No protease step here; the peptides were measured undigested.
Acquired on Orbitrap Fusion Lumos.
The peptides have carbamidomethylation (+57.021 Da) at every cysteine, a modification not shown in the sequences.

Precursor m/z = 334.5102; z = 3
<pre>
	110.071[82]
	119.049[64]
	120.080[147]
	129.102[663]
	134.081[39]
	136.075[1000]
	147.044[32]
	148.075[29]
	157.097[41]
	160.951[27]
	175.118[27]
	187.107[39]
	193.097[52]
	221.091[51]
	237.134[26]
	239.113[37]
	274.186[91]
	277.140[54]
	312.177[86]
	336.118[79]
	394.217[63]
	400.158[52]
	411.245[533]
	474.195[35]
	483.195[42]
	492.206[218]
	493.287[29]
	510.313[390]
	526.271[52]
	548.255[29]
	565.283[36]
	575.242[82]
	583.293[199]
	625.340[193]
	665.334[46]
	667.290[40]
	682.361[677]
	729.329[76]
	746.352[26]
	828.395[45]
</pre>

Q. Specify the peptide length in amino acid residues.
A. It contains 9 residues.

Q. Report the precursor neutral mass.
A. With 1.00728 as the proton mass, (m/z − 1.00728) × 3 = 1000.509 Da.

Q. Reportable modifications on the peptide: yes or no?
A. No modifications to list.

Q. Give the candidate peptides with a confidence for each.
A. GVYGDVHRV [secure, 99%]

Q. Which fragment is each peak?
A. y2+ = 274.186 | y3+ = 411.245 | y4+ = 510.313 | y5+ = 625.340 | y6+ = 682.361 | b2+ = 157.097 | b5+ = 492.206 | y3-NH3+ = 394.217 | y4-NH3+ = 493.287 | y6-NH3+ = 665.334 | y7-NH3+ = 828.395 | b5-H2O+ = 474.195 | a2+ = 129.102 | internal YG-CO = 193.097 | internal YG = 221.091 | internal VH = 237.134 | internal YGD = 336.118 | imm. H = 110.071 | imm. Y = 136.075

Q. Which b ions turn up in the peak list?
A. b2 and b5.